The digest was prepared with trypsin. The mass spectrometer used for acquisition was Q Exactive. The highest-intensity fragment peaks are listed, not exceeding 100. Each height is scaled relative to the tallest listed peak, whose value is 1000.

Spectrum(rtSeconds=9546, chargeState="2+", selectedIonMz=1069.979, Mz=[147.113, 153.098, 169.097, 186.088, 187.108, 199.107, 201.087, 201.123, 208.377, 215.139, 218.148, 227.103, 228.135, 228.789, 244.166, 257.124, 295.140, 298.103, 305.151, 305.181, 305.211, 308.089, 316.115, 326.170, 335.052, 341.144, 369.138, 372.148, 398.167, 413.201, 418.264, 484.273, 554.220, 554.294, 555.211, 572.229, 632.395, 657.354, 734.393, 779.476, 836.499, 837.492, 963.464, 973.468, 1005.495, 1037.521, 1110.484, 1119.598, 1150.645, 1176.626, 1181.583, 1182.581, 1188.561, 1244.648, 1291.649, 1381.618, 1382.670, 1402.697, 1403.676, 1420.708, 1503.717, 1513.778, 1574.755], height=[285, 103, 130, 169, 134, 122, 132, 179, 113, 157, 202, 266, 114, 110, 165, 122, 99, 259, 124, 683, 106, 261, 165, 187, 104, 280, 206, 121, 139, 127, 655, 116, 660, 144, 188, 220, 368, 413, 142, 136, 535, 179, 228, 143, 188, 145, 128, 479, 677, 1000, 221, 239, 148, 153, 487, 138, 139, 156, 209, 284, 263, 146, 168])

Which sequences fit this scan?
1. EADANAM[+15.9949]EDGPGEGFTILSAK (99%)

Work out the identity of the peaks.
147.113: y1 | 186.088: internal AN | 201.087: b2 | 201.123: y2-NH3 | 215.139: internal TI | 218.148: y2 | 257.124: internal ANA | 298.103: b3-H2O | 305.181: y3 | 316.115: b3 | 341.144: internal GPGE | 369.138: b4-H2O | 372.148: internal ADAN | 418.264: y4 | 554.220: b6-H2O | 555.211: b6-NH3 | 572.229: b6 | 632.395: y6 | 779.476: y7 | 836.499: y8 | 1119.598: y11 | 1176.626: y12 | 1291.649: y13 | 1402.697: y14-H2O | 1403.676: y14-NH3 | 1420.708: y14

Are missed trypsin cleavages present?
Zero.

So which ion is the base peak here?
The identity of the m/z 1176.626 peak is y12: the last 12 residues (GPGEGFTILSAK), charge 1+.

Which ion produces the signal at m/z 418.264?
m/z 418.264, ion y4, the last 4 residues (LSAK), charge 1+.

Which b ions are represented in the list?
b2, b3 and b6.